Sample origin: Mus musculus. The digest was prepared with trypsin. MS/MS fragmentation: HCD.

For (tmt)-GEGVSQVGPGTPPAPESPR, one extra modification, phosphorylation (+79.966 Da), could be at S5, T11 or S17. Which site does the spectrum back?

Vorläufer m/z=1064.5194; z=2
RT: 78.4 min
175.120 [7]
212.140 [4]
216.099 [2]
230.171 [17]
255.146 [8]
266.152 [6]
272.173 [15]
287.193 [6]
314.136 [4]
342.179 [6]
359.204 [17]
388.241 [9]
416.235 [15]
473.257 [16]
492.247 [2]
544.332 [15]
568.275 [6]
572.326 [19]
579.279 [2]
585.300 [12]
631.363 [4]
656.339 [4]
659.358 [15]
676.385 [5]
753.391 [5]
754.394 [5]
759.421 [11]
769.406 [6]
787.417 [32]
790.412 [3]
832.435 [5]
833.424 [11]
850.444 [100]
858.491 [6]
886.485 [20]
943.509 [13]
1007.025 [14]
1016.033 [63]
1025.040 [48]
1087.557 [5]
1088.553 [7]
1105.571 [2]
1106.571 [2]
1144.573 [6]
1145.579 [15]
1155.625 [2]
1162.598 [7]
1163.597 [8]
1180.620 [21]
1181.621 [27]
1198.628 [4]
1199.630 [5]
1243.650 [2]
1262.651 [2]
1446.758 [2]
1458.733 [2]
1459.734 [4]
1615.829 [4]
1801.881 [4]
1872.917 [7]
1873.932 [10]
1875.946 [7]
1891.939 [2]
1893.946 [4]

The position is T11, as in (tmt)-GEGVSQVGPGT(ph)PPAPESPR. Judged by b5 at 659.358, b6 at 787.417 and b7 at 886.485, the fit is to T11 and not to S5. Localization to T11 is in line with y3 at 359.204, y5 at 585.300 and y8 at 850.444; localization to S17 is not.

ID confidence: secure
Annotated peaks: y1 = 175.120; y2 = 272.173; y3 = 359.204; y5 = 585.300; y6 = 656.339; y7 = 753.391; y8 = 850.444; b1 = 287.193; b2 = 416.235; b3 = 473.257; b4 = 572.326; b5 = 659.358; b6 = 787.417; b7 = 886.485; b8 = 943.509; y2-17 = 255.146; y3-17 = 342.179; y5-17 = 568.275; y8-18 = 832.435; y8-17 = 833.424; y11-98 = 1087.557; y12-98 = 1144.573; y13-98 = 1243.650; y15-98 = 1458.733; b6-18 = 769.406; b11-98 = 1180.620; a2 = 388.241; a4 = 544.332; a5 = 631.363; a6 = 759.421; a7 = 858.491; internal-SQ = 216.099; internal-PPA = 266.152; internal-PES = 314.136; internal-PPAPE = 492.247; internal-PPAPES = 579.279; cleaved tag = 230.171; b11-98 M+1 = 1181.621; y15-98 M+1 = 1459.734